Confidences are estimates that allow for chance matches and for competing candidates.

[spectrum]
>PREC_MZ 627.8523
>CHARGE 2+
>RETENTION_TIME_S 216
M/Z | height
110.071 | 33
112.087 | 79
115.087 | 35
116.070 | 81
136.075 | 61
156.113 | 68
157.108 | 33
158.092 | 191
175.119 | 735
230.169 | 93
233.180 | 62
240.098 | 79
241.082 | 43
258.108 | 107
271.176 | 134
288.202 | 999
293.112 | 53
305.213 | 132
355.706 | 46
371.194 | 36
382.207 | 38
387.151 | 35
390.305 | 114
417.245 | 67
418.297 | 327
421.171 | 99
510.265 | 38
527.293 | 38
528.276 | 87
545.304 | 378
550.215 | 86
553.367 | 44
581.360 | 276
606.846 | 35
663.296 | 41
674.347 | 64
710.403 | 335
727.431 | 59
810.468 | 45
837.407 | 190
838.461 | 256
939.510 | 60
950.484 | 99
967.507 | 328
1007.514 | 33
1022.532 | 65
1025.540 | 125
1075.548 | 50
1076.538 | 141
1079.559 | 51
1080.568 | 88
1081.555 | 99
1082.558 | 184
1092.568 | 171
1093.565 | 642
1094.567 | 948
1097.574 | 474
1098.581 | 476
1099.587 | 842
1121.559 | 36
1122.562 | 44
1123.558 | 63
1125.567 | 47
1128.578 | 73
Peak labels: y1+ +R 175.12; y2+ +I 288.20; y3+ +E 417.25; y4+ +Q 545.30; y5+ +E 674.35; y6+ +Y 837.41; b1+ +[TMTpro]-L 418.30; b2+ +Y 581.36; b3+ +E 710.40; b4+ +Q 838.46; b5+ +E 967.51; y1-H2O+ 157.11; y1-NH3+ 158.09; y2-NH3+ 271.18; y4-H2O+ 527.29; y4-NH3+ 528.28; b5-NH3+ 950.48; a1+ 390.31; a2+ 553.37; a4+ 810.47; a5+ 939.51; internal EQ-H2O 240.10; internal EQ 258.11; internal YE 293.11; internal QEI 371.19; internal EQE 387.15; internal YEQ 421.17; internal YEQE 550.22; imm. R-NH3 112.09; imm. Y 136.08; intact tag 305.21
Possible sequences: {"[TMTpro]-LYEQEIR": "70%", "something else": "30%"}
Measured neutral mass: 1253.690 Da

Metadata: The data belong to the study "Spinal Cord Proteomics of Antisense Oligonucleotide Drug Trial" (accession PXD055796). This sample is of Homo sapiens origin. The sample: run type: fraction series; material: spinal cord tissue; extract: high-pH reversed-phase peptide fraction; fraction: 57. The sample was digested using trypsin. Data were collected with HCD fragmentation on Orbitrap Astral.